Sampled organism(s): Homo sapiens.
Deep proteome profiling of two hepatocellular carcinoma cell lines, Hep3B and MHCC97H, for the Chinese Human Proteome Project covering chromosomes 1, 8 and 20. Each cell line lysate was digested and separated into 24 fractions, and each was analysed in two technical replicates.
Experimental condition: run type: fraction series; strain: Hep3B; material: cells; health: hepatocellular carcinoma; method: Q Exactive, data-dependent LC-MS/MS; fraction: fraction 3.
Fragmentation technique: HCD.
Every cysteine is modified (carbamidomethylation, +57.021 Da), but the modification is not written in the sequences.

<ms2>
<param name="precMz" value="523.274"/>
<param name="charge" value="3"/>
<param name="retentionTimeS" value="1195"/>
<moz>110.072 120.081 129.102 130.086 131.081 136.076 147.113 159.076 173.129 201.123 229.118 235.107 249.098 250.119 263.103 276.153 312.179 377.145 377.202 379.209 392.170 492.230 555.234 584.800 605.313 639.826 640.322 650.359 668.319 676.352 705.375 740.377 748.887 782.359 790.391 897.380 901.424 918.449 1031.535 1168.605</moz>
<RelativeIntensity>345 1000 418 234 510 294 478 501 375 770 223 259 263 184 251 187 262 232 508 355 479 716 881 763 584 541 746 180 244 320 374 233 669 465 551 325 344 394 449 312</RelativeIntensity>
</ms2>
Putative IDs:
#1 ASIQHIQNAIDTEK: high
PTMs: none
Molecular formula: C66H110N20O24
Bond coverage: 12 of 13
Species: Homo sapiens
Precursor neutral mass: 1566.800 Da
Stretches of unproven order: I3-Q4
Labelled peaks: int. SI (201.123), y10++ (584.800), y11-NH3++ (640.322), y4 (492.230), y13++ (748.887), y5 (605.313), y7 (790.391), y11-H2O++ (639.826), a2 (131.081), y3 (377.202), b2 (159.076), y1 (147.113), y9 (1031.535), y1-H2O (129.102), y8 (918.449), int. SI-CO (173.129), y12++ (705.375), int. IQH (379.209), H immonium (110.072), y8-NH3 (901.424), y6 (676.352), y10 (1168.605), y1-NH3 (130.086), y13-NH3++ (740.377), int. ID (229.118), y2 (276.153), b6 (650.359)